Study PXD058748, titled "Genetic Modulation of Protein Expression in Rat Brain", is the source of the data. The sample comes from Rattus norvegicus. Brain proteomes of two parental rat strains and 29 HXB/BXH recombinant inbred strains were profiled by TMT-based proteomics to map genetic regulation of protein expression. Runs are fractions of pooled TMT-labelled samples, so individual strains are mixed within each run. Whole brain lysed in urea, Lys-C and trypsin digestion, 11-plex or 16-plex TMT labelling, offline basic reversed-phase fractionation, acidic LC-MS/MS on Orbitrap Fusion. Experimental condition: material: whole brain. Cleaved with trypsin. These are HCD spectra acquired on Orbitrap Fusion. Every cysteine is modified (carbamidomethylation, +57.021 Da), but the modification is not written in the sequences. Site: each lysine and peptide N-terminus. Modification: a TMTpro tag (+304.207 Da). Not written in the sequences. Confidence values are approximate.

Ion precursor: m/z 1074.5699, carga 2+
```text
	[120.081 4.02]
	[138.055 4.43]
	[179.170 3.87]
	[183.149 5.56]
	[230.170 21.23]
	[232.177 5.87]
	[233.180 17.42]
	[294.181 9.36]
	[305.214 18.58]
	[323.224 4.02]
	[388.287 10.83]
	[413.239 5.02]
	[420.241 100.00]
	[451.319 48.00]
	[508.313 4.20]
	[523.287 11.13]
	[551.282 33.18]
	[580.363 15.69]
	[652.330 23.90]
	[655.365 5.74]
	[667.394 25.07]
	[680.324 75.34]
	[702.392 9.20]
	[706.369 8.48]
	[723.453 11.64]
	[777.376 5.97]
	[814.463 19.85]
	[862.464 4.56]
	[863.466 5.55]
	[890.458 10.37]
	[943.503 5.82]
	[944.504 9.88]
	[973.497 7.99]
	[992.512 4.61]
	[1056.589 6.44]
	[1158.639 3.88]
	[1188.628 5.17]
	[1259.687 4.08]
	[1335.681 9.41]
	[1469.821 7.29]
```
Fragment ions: 451.319 [y1 +K]; 580.363 [y2 +E]; 667.394 [y3 +S]; 814.463 [y4 +F]; 943.503 [y5 +E]; 1056.589 [y6 +L]; 420.241 [b1 +D]; 551.282 [b2 +M]; 680.324 [b3 +E]; 777.376 [b4 +P]; 890.458 [b5 +L]; 973.497 [b6-H2O]; 523.287 [a2]; 652.330 [a3]; 862.464 [a5]; 413.239 [internal PLTT]; 655.365 [internal PLTTLE]; 120.081 [F immonium]; 305.214 [whole tag]
Putative peptide: DMEPLTTLEFSEK, very strong
Modified residues: only the fixed ones; Precursor error: -3.0 ppm; Intensity explained: 72%; Cleavages seen: 11 of 12; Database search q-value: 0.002; From protein: protein-tyrosine-phosphatase (Ptprd, A0ABK0LD14); Location: 867-879; Taxon: Rattus norvegicus